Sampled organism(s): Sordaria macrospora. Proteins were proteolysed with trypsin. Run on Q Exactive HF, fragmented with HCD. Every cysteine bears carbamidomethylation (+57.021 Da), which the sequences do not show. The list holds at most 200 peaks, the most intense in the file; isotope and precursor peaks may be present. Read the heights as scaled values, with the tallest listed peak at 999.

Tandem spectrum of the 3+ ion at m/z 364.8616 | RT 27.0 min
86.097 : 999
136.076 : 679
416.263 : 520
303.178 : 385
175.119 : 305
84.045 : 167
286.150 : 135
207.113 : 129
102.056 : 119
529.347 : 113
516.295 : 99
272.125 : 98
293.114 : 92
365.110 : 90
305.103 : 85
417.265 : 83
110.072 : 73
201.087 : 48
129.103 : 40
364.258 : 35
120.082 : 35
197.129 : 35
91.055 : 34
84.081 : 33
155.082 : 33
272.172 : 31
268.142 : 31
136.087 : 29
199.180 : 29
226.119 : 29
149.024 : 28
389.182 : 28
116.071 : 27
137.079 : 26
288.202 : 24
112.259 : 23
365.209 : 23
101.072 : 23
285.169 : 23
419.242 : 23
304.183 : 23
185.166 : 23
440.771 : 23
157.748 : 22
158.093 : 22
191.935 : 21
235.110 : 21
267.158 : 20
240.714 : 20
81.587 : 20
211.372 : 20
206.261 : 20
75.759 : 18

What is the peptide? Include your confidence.
EAAYEIIQR, probability 99%

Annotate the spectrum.
84.05 → immonium E-H2O
86.10 → immonium L/I
101.07 → immonium Q
102.06 → a1
136.08 → immonium Y
137.08 → immonium Y iso1
158.09 → y1-NH3
175.12 → y1
201.09 → b2
207.11 → internal AY-CO
235.11 → internal AY
272.13 → b3
285.17 → y2-H2O
286.15 → y2-NH3
293.11 → internal YE
303.18 → y2
304.18 → y2 iso1
416.26 → y3
417.27 → y3 iso1
529.35 → y4

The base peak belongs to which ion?
m/z 86.097 = immonium L/I; the immonium ion of leucine or isoleucine.

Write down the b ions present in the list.
b2 and b3.

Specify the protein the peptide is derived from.
L-lactate dehydrogenase (SMACR_01412, A0A8S8ZVU1), residues 228 to 236.